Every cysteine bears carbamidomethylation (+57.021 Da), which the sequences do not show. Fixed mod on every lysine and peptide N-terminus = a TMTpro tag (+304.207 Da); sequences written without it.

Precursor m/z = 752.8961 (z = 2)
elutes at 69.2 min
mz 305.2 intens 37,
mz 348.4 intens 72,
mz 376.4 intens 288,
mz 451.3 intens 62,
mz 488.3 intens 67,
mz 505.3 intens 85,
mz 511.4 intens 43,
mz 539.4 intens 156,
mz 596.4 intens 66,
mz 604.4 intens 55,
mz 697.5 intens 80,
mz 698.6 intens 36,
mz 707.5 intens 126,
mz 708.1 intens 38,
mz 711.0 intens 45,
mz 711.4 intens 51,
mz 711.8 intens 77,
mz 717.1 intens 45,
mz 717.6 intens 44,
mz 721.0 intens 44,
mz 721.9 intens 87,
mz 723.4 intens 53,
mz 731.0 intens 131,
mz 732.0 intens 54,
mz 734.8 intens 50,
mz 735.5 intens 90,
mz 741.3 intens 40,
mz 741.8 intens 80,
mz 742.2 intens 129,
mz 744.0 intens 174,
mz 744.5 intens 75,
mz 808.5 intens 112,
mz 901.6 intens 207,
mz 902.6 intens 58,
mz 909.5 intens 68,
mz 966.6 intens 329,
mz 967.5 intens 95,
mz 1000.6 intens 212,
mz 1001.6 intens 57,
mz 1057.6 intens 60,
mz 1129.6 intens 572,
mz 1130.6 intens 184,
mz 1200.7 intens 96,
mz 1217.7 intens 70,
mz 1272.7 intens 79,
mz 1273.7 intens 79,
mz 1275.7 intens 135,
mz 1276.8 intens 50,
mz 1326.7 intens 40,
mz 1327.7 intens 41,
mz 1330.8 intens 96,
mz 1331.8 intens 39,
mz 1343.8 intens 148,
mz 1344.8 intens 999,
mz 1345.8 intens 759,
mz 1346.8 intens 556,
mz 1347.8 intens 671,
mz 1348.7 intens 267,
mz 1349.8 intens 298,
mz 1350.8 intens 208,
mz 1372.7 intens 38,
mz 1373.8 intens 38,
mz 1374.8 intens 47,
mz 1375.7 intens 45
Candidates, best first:
1) AYGTGFVGCLR (firm)
Modifications: only the fixed ones; Molecular formula: C61[13C]7H106N16[15N]2O18S; Calculated mass: 1503.7829 Da; Precursor mass error: -3.5 ppm; Explained intensity: 37%; Bonds covered: 9 of 10; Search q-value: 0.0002; Taxon: Homo sapiens; Neutral mass: 1503.778 Da
Peak annotations: 348.4 (a1) | 376.4 (b1) | 488.3 (y4-NH3) | 505.3 (y4) | 511.4 (a2) | 539.4 (b2) | 596.4 (b3) | 604.4 (y5) | 697.5 (b4) | 698.6 (b4 13C) | 744.0 (prec-H2O 2+) | 808.5 (y7) | 901.6 (b6) | 902.6 (b6 13C) | 909.5 (y8) | 966.6 (y9) | 967.5 (y9 13C) | 1000.6 (b7) | 1001.6 (b7 13C) | 1057.6 (b8) | 1129.6 (y10) | 1130.6 (y10 13C) | 1200.7 (b9-NH3) | 1217.7 (b9) | 1330.8 (b10) | 1331.8 (b10 13C)

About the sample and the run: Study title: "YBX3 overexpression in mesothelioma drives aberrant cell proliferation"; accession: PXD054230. The sample is from Homo sapiens. Conditions of this sample: material: cultured cells; extract: OOPS interface (RNA-bound proteins); mixed conditions: mesothelioma patient-derived cell lines 7T, 8T, 13T and healthy primary control cells. Digested with trypsin. The measurements used Orbitrap Fusion Lumos as the mass spectrometer and CID for fragmentation. Fragment m/z values are accurate only to about 0.5.